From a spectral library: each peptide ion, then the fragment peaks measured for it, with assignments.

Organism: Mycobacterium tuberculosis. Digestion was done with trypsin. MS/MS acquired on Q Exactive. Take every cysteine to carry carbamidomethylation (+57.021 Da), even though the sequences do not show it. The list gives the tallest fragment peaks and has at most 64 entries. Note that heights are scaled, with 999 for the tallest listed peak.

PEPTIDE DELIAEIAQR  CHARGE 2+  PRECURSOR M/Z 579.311
101.330	186	?
120.081	210	?
129.102	213	?
133.085	627	?
136.075	218	?
169.034	203	?
175.118	311	y1
199.180	225	?
217.083	406	a2
242.440	196	?
245.075	999	b2
358.159	361	b3
498.402	261	?
574.250	228	?
616.334	262	y5
687.385	701	y6
691.778	224	?
800.465	410	y7
830.638	255	?
P(correct): 99%

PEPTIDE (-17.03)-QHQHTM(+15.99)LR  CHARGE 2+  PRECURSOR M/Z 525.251
101.072	101	immonium Q
110.072	460	immonium H
112.087	159	immonium R-17
115.088	96	?
120.082	109	?
129.103	551	?
135.830	96	?
158.092	168	y1-17
164.162	103	?
168.057	128	?
175.118	989	y1
204.814	96	?
213.844	596	?
221.104	531	a2
249.099	999	b2
266.124	271	int. HQ
288.206	164	y2
292.138	163	?
320.135	107	?
331.213	388	?
336.730	95	?
345.226	174	?
371.242	131	y3-64
377.153	455	b3
472.288	390	y4-64
493.247	105	precursor-64^2
494.250	486	?
536.282	174	y4
609.347	373	y5-64
617.288	339	?
673.345	215	y5
674.340	116	?
720.374	127	?
737.400	247	y6-64
801.391	103	y6
829.535	103	?
P(correct): 99%

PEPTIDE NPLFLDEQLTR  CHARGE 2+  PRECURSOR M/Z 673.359
143.749	193	?
145.576	178	?
147.330	208	?
183.149	238	?
186.597	190	?
212.105	270	b2
266.152	243	?
308.159	425	b3-17
325.187	432	b3
479.736	213	?
517.308	195	y4
646.348	188	y5
692.541	178	?
761.379	296	y6
874.448	568	y7
1021.539	999	y8
1022.528	415	?
1059.407	220	?
P(correct): 99%